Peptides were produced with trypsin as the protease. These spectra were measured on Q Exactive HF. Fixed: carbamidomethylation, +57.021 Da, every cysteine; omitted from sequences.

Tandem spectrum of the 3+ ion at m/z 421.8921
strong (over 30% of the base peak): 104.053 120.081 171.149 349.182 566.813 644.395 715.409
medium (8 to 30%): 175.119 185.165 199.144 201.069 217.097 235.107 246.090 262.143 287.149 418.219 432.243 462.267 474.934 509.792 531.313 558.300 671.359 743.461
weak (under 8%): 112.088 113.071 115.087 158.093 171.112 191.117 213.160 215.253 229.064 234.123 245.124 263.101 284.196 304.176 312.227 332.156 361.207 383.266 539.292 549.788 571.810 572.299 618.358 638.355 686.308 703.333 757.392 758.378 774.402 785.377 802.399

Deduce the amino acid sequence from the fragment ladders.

Precursor (3+) at m/z 421.8921: neutral mass 1262.654 Da.

y ladder as read from the C-terminus, with water plus a proton (19.018) as the base:
y1 175.119: +156.101 = R
y3 349.182: +174.063 = perhaps S + S
y4 462.267: +113.085 = L/I
y ion 618.358: +156.091 = a gap that may be R, or G + V (this step gives no order)
y ion 715.409: +97.051 = P
Mass difference, last y ion to MH+: 548.25 = a gap, not read here

b-ion ladder, read starting at the N-terminus, from a single proton (1.007):
b2 246.090: +245.083 = a gap that may be M + N (this step gives no order)
b ion 703.333: +457.243 = a gap, not read here
b ion 802.399: +99.066 = V

Given the precursor mass, the b ion at 246.090 and the y ion at 715.409 break bonds that are 303.17 apart: a gap that may be F + R (this step gives no order)
Given the precursor mass, the b ion at 703.333 and the y ion at 618.358 break bonds that are 57.02 apart: G

Together the steps give [245.083][303.17]PGVL[174.063]R, with each open stretch written as its mass. Mass does not tell L from I, so L stands for either.

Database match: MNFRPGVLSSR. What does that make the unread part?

The gap of 245.083 is MN, calculated 245.083.
The gap of 303.17 is FR, calculated 303.170.
The gap of 174.063 is SS, calculated 174.064.
Calculated mass 1262.655 Da; observed 1262.654 Da.

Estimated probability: 0.99
Matched peaks:
- imm. M, 104.053
- y10(2+), 566.813
- imm. F, 120.081
- y7, 715.409
- y3, 349.182
- y4, 462.267
- y9(2+), 509.792
- y1, 175.119
- y10-NH3(2+), 558.300
- b2, 246.090
- int VL-CO, 185.165
- int NFR, 418.219
- int VL, 213.160
- y6, 618.358
- b2-NH3, 229.064
- imm. R-NH3, 112.088
- b7, 802.399
- b6-NH3, 686.308
- y2-NH3, 245.124
- y1-NH3, 158.093
- b7-NH3, 785.377
- b6, 703.333
- int FR, 304.176
- a7, 774.402
- y3-NH3, 332.156